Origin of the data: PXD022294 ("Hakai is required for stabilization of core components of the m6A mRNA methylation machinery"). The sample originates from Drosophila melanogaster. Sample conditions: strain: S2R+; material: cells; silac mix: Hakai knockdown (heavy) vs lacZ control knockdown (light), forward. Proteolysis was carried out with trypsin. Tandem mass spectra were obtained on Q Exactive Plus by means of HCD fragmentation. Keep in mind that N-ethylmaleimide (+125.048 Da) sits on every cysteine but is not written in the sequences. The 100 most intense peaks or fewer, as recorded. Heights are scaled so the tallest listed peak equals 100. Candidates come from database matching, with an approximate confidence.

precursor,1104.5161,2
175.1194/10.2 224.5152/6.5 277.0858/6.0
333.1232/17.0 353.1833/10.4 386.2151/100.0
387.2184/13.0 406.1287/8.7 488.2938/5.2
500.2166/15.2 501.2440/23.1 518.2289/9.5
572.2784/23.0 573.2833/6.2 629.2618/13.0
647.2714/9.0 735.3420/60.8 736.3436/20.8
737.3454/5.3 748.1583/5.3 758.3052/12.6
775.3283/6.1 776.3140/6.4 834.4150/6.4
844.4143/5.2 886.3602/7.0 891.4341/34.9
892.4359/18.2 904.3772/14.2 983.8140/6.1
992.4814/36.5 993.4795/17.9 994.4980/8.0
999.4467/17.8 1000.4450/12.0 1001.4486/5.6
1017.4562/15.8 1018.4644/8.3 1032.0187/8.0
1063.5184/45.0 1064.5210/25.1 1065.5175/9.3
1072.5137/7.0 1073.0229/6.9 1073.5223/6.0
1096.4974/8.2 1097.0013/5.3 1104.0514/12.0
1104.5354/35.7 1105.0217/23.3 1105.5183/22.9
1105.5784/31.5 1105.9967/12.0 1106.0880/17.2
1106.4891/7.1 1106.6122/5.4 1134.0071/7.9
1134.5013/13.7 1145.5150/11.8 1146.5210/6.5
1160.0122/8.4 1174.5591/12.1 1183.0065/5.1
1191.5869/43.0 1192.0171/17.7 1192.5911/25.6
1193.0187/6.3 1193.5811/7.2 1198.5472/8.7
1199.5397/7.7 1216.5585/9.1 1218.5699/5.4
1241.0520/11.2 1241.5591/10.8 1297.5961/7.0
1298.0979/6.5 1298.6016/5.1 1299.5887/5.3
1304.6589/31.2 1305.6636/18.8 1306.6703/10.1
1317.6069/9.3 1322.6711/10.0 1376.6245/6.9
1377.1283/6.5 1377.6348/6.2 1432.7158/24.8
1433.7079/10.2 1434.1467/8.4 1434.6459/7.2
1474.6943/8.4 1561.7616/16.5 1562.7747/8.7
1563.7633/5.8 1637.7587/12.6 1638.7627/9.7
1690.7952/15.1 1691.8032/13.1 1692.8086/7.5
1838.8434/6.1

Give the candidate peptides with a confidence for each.
EGALM(+15.99)EEQLQATGVYADPNR, probability 99%

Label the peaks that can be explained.
y1 (175.1194), y3 (386.2151), y4 (501.2440), y5 (572.2784), y6 (735.3420), y7 (834.4150), y8 (891.4341), y9 (992.4814), y10 (1063.5184), y11 (1191.5869), y12 (1304.6589), y13 (1432.7158), y14 (1561.7616), y15 (1690.7952), b5 (518.2289), b6 (647.2714), b7 (776.3140), b8 (904.3772), b9 (1017.4562), b10 (1145.5150), b11 (1216.5585), b12 (1317.6069), y11-NH3 (1174.5591), b4-H2O (353.1833), b5-H2O (500.2166), b6-H2O (629.2618), b7-H2O (758.3052), b8-H2O (886.3602), b9-H2O (999.4467), b11-H2O (1198.5472), precursor-CH4SO++ (1072.5137), int M(+15.99)E (277.0858), int M(+15.99)EE (406.1287), y3 iso1 (387.2184), y5 iso1 (573.2833), y6 iso1 (736.3436), y6 iso2 (737.3454), y8 iso1 (892.4359), y9 iso1 (993.4795), b9-H2O iso1 (1000.4450), b9-H2O iso2 (1001.4486), b9 iso1 (1018.4644), y10 iso1 (1064.5210), y10 iso2 (1065.5175), precursor-CH4SO++ iso1 (1073.0229), precursor-CH4SO++ iso2 (1073.5223), b10 iso1 (1146.5210), y11 iso1 (1192.5911), y12 iso1 (1305.6636), y12 iso2 (1306.6703), y13 iso1 (1433.7079), y14 iso1 (1562.7747), y15 iso1 (1691.8032), y15 iso2 (1692.8086)

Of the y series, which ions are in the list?
y1, y3, y4, y5, y6, y7, y8, y9, y10, y11, y12, y13, y14 and y15.

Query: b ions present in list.
b5, b6, b7, b8, b9, b10, b11 and b12.

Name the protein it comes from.
UBX domain-containing protein 7 (CG8892-RC, C8VV52), residues 120 to 139 (shared; other genes: 1).

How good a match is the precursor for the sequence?
That is an error of +0.5 ppm, since the calculated m/z is 1104.5155.